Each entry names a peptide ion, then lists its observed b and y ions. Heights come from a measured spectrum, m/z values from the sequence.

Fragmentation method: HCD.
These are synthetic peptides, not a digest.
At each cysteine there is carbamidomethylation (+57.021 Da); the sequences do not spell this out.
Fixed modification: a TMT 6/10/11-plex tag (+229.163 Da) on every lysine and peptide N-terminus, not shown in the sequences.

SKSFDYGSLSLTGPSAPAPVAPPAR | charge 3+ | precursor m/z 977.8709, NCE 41
175.119	14	y1
246.156	1	y2
317.202	4	b1
337.734	2	b2²⁺
343.209	5	y3
354.214	5	y7²⁺
440.262	46	y4
454.784	4	b4²⁺
511.299	21	y5
512.297	100	b5²⁺
593.829	13	b6²⁺
594.330	9	y13²⁺
610.367	5	y6
622.340	38	b7²⁺
665.856	58	b8²⁺
674.460	5	b2
707.420	27	y7
722.398	18	b9²⁺
761.492	4	b3
765.914	23	b10²⁺
778.457	7	y8
822.456	2	b11²⁺
872.980	1	b12²⁺
875.510	52	y9
901.490	2	b13²⁺
908.561	3	b4
946.547	8	y10
1023.588	23	b5
1033.579	7	y11
1130.632	15	y12
1186.651	4	b6
1187.653	20	y13
1243.672	5	b7
1288.701	13	y14
1330.704	6	b8
1401.785	2	y15
1443.788	2	b9
1488.817	3	y16
1530.820	2	b10

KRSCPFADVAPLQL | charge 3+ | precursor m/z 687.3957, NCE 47
132.102	10	y1
260.160	4	y2
294.218	2	b1²⁺
372.268	2	b2²⁺
415.784	2	b3²⁺
495.800	4	b4²⁺
587.428	4	b1
617.860	7	b6²⁺
653.379	8	b7²⁺
710.892	100	b8²⁺
760.426	6	b9²⁺
795.945	2	b10²⁺
1420.777	2	b8

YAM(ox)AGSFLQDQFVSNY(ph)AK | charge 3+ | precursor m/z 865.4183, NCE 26
376.276	22	y1
446.212	14	y5²⁺
447.313	24	y2
495.747	12	y6²⁺
569.281	7	y7²⁺
611.306	7	b3
682.343	5	b4
690.343	14	y3
739.365	6	b5
804.385	22	y4
826.397	16	b6
891.417	100	y5
973.465	30	b7
990.486	29	y6
1086.549	25	b8
1137.554	9	y7
1214.608	14	b9
1329.635	8	b10

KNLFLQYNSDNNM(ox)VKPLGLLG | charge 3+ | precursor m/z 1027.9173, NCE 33
189.123	11	y2
351.239	3	b2²⁺
407.781	16	b3²⁺
481.315	40	b4²⁺
537.857	47	b5²⁺
569.366	32	y6
587.428	11	b1
601.887	100	b6²⁺
683.418	42	b7²⁺
701.471	7	b2
740.440	44	b8²⁺
783.956	19	b9²⁺
814.555	9	b3
841.469	38	b10²⁺
898.491	20	b11²⁺
926.624	33	y7
955.512	20	b12²⁺
961.624	20	b4
1025.692	11	y8
1029.030	11	b13²⁺
1074.708	20	b5
1078.564	6	b14²⁺
1172.727	5	y9
1202.766	16	b6
1257.193	12	b15²⁺
1286.770	4	y10
1365.829	7	b7
1479.872	6	b8

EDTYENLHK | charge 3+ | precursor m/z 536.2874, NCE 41
257.171	52	y2²⁺
313.713	3	y3²⁺
359.213	10	b1
370.734	1	y4²⁺
376.276	100	y1
474.240	49	b2
513.335	64	y2
575.287	61	b3
626.419	8	y3
738.351	38	b4
740.462	5	y4
867.393	43	b5
869.504	1	y5
981.436	33	b6
1094.520	3	b7

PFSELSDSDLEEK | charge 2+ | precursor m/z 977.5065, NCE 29
376.276	100	y1
505.318	55	y2
561.323	22	b3
634.361	24	y3
747.445	74	y4
862.472	15	y5
890.482	17	b6
949.504	78	y6
1005.509	66	b7
1064.531	24	y7
1092.541	4	b8
1207.568	36	b9
1320.652	6	b10
1393.690	12	y10
1449.695	10	b11
1578.737	9	b12

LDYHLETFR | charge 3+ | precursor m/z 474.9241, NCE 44
175.119	17	y1
322.187	4	y2
343.254	11	b1
379.705	3	b4²⁺
401.714	3	y6²⁺
423.235	11	y3
458.281	100	b2
552.278	15	y4
621.345	22	b3
665.362	18	y5
758.403	2	b4
802.421	2	y6

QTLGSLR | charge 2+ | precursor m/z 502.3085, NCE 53
175.119	100	y1
288.203	10	y2
358.229	60	b1
375.235	3	y3
432.257	7	y4
459.276	57	b2
545.341	6	y5
572.361	16	b3
629.382	24	b4
646.388	4	y6
716.414	3	b5

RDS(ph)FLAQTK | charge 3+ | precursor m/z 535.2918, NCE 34
193.639	4	b1²⁺
251.153	43	b2²⁺
303.195	5	y3²⁺
334.652	28	b3²⁺
376.276	61	y1
386.271	3	b1
408.186	7	b4²⁺
464.728	57	b5²⁺
477.323	81	y2
500.247	44	b6²⁺
501.298	16	b2
564.276	17	b7²⁺
605.382	68	y3
676.419	100	y4
789.503	21	y5
936.572	12	y6

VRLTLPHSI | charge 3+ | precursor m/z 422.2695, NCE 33
110.071	31	imm(H)
132.102	10	y1
219.134	23	y2
243.174	5	b2²⁺
329.239	2	b1
350.239	13	b4²⁺
356.193	2	y3
406.781	100	b5²⁺
453.246	3	y4
455.308	84	b6²⁺
523.837	27	b7²⁺
567.353	5	b8²⁺
699.471	1	b4
812.556	8	b5

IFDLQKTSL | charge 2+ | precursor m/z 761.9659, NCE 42
219.134	1	y2
343.254	72	b1
490.323	18	b2
602.379	7	b6²⁺
605.350	100	b3
652.903	2	b7²⁺
677.440	16	y4
696.419	1	b8²⁺
718.434	17	b4
805.498	12	y5
846.492	16	b5
918.582	13	y6
1033.609	4	y7
1180.677	8	y8

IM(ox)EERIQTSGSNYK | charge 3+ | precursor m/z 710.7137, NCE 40
343.254	73	b1
376.276	100	y1
452.742	6	b5²⁺
490.290	13	b2
539.339	53	y2
573.313	5	b7²⁺
619.332	23	b3
653.382	40	y3
691.883	32	y10²⁺
739.380	7	b11²⁺
740.414	30	y4
748.375	18	b4
756.404	84	y11²⁺
797.435	65	y5
820.926	21	y12²⁺
884.468	71	y6
985.515	63	y7
1113.574	31	y8
1226.658	28	y9
1754.858	21	b13